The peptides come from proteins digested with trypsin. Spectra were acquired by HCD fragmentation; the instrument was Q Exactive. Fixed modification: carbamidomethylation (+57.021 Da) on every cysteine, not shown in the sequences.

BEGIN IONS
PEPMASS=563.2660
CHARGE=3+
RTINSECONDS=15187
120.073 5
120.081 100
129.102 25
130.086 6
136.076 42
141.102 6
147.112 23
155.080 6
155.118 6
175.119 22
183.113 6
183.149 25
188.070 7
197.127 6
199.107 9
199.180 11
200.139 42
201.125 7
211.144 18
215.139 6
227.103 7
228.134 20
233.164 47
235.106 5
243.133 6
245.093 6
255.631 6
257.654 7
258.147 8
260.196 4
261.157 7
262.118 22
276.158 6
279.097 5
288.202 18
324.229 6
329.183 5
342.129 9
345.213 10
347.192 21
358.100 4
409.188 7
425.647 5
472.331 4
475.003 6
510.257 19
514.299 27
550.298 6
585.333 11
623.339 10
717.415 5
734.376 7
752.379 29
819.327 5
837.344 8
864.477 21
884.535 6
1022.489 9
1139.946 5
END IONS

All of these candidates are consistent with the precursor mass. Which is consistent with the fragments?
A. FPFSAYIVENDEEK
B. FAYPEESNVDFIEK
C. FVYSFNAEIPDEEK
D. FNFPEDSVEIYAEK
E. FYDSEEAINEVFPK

Answer D: FNFPEDSVEIYAEK. The b and y ion matches total 2 for A, 2 for B, 2 for C, 10 for D and 1 for E.

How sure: 99%
What each peak is:
ion	m/z
immonium F	120.081
y1-H2O	129.102
y1-NH3	130.086
immonium Y	136.076
y1	147.112
internal PE-CO	199.107
internal EI-CO	215.139
internal PE	227.103
internal YA	235.106
internal EI	243.133
b2-NH3	245.093
y4²⁺	255.631
y2-H2O	258.147
b2	262.118
y2	276.158
y3-H2O	329.183
internal PED	342.129
y3	347.192
b3	409.188
y4	510.257
y5	623.339
y6-H2O	734.376
y6	752.379
b7-H2O	819.327
b7	837.344